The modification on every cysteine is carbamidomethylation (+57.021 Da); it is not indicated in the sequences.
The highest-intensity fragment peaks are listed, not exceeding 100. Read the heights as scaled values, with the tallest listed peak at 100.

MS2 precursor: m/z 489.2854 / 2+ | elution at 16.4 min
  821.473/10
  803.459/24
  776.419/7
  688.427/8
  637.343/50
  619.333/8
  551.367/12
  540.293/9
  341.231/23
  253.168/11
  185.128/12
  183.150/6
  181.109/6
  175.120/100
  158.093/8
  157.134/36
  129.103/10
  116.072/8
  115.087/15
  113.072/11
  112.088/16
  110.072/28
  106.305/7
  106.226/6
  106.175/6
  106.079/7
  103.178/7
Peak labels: 110.072 is imm H, 112.088 is imm R-NH3, 157.134 is a2+, 158.093 is y1-NH3+, 175.120 is y1+, 185.128 is b2+, 341.231 is b3+, 540.293 is y4+, 551.367 is b5+, 619.333 is y5-H2O+, 637.343 is y5+, 688.427 is b6+, 776.419 is y6-NH3+, 803.459 is b7+
Best candidate: ALRPLHDR (very strong)
PTMs: none
Mass error: -0.4 ppm
Bonds covered: 6 of 7
Species: Bordetella bronchiseptica
Neutral mass: 976.556 Da

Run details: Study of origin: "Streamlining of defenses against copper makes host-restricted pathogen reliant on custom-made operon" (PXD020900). Species sampled: Bordetella bronchiseptica. Sample details: material: cells; medium: Stainer-Scholte medium. Enzymatic digestion was performed using trypsin. Instrument for these spectra: Q Exactive.